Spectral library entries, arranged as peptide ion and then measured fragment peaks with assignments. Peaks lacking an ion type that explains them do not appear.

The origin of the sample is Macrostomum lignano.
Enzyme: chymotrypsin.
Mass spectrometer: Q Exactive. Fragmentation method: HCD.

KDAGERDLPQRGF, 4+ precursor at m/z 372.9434
120.08 58 imm. F; 166.09 20 y1; 223.11 12 y2; 226.12 16 b2-H2O
227.10 10 b2-NH3; 244.13 10 b2; 294.15 14 y5-NH3++; 302.66 8 y5++
343.17 13 GER internal; 350.69 9 y6-NH3++; 362.18 7 y3-NH3; 377.68 9 b7-H2O++
378.17 57 b7-NH3++; 379.21 37 y3; 386.68 100 b7++; 443.22 27 b8++
490.24 78 y4-NH3; 507.27 45 y4; 604.32 16 y5
Confidence in the match: high

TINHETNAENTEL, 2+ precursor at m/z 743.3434
102.06 49 imm. E; 110.07 18 imm. H; 132.10 18 y1; 187.14 63 a2
197.13 29 b2-H2O; 198.09 43 TN-H2O internal; 201.09 13 AE internal; 203.10 24 ET-CO internal
213.09 18 ET-H2O internal; 215.14 20 b2; 216.10 45 TN internal; 231.10 49 ET internal
243.13 100 y2-H2O; 261.14 14 y2; 327.13 33 ETN-H2O internal; 345.14 12 ETN internal
438.25 12 a4; 441.21 17 b8++; 466.24 20 b4; 595.28 41 b5
604.27 53 b11-H2O++; 613.27 27 b11++; 696.33 17 b6; 810.38 28 b7
881.41 68 b8; 993.43 15 b9-NH3; 1010.45 59 b9; 1124.50 24 b10
1207.53 13 b11-H2O
Confidence in the match: high

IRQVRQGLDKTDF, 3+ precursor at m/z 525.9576
120.08 100 imm. F; 166.09 52 y1; 189.09 6 TD-CO internal; 217.08 20 TD internal
244.13 5 DK internal; 253.17 12 b2-NH3; 263.10 8 y2-H2O; 270.19 6 b2
281.11 33 y2; 327.21 11 b5++; 476.30 7 b8++; 519.95 12 parent-H2O+++
533.81 92 b9++; 597.86 40 b10++; 639.38 10 b11-H2O++; 648.38 7 b11++
705.89 19 b12++
Confidence in the match: high